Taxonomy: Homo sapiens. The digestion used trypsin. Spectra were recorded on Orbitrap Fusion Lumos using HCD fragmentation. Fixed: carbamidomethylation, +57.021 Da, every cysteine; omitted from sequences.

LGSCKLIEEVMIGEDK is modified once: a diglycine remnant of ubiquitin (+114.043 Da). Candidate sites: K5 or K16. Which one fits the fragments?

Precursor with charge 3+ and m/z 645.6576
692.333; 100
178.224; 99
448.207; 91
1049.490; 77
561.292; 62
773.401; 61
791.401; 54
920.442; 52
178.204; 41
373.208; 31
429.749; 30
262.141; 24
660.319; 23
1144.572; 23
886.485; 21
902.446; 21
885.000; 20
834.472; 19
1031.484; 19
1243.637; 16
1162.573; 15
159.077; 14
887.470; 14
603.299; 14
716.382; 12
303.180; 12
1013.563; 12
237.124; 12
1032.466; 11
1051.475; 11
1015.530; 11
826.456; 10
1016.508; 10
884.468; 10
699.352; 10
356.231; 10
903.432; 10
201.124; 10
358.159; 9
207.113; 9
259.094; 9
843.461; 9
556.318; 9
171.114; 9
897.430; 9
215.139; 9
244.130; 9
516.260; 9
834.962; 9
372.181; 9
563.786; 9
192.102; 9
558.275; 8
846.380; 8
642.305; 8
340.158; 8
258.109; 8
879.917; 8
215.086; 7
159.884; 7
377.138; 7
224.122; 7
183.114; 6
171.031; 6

With the modification at K5, the peptide reads LGSCK(+114.04)LIEEVMIGEDK. Checked against y4 at 448.207, y6 at 692.333 and y9 at 1049.490: K5 fits, no fit for K16.

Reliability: 0.99
Annotated peaks: 171.114 = b2, 244.130 = y2-H2O, 259.094 = EE internal, 262.141 = y2, 356.231 = K(+114.04)L internal, 372.181 = IEE internal, 448.207 = y4, 516.260 = CK(+114.04)L internal, 561.292 = y5, 563.786 = b9-H2O 2+, 603.299 = SCK(+114.04)L internal, 642.305 = b5-H2O, 660.319 = b5, 692.333 = y6, 773.401 = b6, 791.401 = y7, 886.485 = b7, 920.442 = y8, 1015.530 = b8, 1031.484 = y9-H2O, 1032.466 = y9-NH3, 1049.490 = y9, 1144.572 = b9, 1162.573 = y10, 1243.637 = b10